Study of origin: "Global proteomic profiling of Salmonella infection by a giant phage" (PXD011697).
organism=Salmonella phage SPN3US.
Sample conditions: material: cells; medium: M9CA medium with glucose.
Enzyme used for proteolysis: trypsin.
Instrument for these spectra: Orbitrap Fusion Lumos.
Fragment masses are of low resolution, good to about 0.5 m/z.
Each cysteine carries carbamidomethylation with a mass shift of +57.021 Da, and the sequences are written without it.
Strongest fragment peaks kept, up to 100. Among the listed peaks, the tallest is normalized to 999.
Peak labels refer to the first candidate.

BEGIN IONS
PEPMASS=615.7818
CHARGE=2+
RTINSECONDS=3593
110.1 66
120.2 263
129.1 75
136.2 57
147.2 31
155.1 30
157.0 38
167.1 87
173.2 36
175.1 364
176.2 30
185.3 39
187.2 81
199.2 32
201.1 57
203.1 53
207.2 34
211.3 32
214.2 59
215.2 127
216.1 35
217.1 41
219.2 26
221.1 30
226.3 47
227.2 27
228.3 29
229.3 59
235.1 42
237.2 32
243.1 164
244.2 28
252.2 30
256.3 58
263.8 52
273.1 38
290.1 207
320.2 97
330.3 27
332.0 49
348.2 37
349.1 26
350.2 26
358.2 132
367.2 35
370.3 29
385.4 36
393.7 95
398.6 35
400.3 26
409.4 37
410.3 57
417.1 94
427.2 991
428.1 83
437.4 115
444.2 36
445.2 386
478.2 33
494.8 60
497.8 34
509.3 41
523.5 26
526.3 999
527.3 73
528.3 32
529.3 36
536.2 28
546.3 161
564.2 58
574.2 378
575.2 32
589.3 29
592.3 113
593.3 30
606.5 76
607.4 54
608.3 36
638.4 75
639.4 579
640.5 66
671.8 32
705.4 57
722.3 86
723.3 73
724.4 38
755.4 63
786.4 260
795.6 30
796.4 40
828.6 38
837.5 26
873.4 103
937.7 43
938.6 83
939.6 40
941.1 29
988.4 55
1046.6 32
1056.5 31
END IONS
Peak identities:
ion	m/z
y1 +R	175.1
y2 +D	290.1
y3 +H	427.2
y4 +V	526.3
y5 +I	639.4
y5^2	320.2
y6 +F	786.4
y6^2	393.7
y7 +S	873.4
y7^2	437.4
y8 +D	988.4
b2 +[Gln->pyro-Glu]-QM	243.1
b3 +D	358.2
b4 +S	445.2
b5 +F	592.3
b6 +I	705.4
b9 +VHD	1056.5
y2-NH3	273.1
b5-H2O	574.2
a2	215.2
a4	417.1
imm(H)	110.1
imm(F)	120.2
y4+i	527.3
b5+i	593.3
y5+i	640.5
Ranked matches: {"[Gln->pyro-Glu]-QMDSFIVHDR": 0.99}
Molecular formula: C53H79N15O17S | Monoisotopic mass: 1229.5499 Da | Precursor mass error: -0.7 ppm | Intensity explained: 64% | Backbone bonds with an ion: 8 of 9 | Neutral mass: 1229.549 Da